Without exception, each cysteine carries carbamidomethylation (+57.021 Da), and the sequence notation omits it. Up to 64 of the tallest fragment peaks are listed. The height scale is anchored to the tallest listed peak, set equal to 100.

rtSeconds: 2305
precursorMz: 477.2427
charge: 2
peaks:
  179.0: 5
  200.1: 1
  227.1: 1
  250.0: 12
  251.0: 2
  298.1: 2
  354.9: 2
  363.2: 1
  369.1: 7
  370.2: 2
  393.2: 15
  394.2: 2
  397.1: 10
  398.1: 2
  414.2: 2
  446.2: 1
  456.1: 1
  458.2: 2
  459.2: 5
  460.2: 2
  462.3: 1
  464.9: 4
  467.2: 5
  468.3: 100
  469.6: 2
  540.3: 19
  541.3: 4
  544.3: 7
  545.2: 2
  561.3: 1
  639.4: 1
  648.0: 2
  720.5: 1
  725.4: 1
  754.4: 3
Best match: QADVFPDR[Label:13C(6)] (confidence 99%)
Elemental formula: C35[13C]6H62N12O14; Explained intensity: 72%; Bonds covered: 3 of 7; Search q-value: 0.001; Precursor neutral mass: 952.471 Da
Peaks accounted for:
468.3  parent-H2O^2
540.3  y_4
393.2  y_3
397.1  b_4-NH3
544.3  b_5-NH3
541.3  y_4 M+1
754.4  y_6
298.1  b_3-NH3
394.2  y_3 M+1
545.2  b_5-NH3 M+1
398.1  b_4-NH3 M+1

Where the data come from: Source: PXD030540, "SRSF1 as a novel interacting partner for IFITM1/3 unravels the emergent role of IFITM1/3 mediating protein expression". The biological source of the sample is Homo sapiens. Conditions of this sample: strain: SiHa; material: cell lysate streptavidin pull-down eluate; time: 24 h after transfection; extract: streptavidin affinity purification; silac mix: SBP-IFITM1 pull-down vs SBP-empty vector pull-down. Protease for the digest: trypsin. Instrument: LTQ Orbitrap Elite; fragmentation: CID. Fragment m/z values are accurate only to about 0.5.